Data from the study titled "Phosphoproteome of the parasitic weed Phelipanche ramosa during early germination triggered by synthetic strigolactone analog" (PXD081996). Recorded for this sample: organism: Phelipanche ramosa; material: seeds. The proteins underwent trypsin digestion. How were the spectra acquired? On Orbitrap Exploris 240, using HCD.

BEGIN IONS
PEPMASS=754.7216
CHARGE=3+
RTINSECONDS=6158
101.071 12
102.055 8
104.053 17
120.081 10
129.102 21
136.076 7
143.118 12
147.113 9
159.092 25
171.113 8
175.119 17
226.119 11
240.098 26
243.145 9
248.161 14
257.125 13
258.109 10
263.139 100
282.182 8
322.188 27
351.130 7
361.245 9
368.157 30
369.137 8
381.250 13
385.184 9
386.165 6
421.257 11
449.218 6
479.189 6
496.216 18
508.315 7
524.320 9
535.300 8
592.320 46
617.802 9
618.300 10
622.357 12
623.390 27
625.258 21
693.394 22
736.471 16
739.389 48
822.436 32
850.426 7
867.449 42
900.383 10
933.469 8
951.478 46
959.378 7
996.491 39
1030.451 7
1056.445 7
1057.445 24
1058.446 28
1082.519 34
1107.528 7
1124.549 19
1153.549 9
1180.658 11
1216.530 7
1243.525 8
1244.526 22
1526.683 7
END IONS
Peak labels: 147.113: y1 | 248.161: y2 | 361.245: y3 | 508.315: y4 | 622.357: y5 | 693.394: y6 | 822.436: y7 | 951.478: y8 | 1082.519: y9 | 1153.549: y10 | 1526.683: y15 | 243.145: b2 | 524.320: b5 | 623.390: b6 | 736.471: b7 | 129.102: y1-H2O | 933.469: y8-H2O | 226.119: b2-NH3 | 322.188: b3-H2O | 282.182: int PLA | 381.250: int PLAV | 102.055: Imm-E | 104.053: Imm-M | 120.081: Imm-F
Best hit: NKPLAVIGGGDSAMEEANFLTK
Conf.: 99%
PTMs: none
Elemental formula: C98H160N26O33S
Precursor error: +3.0 ppm
Bond coverage: 14 of 21
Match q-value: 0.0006
Order taken from the database: N1-K2, P3-A5, G8-S12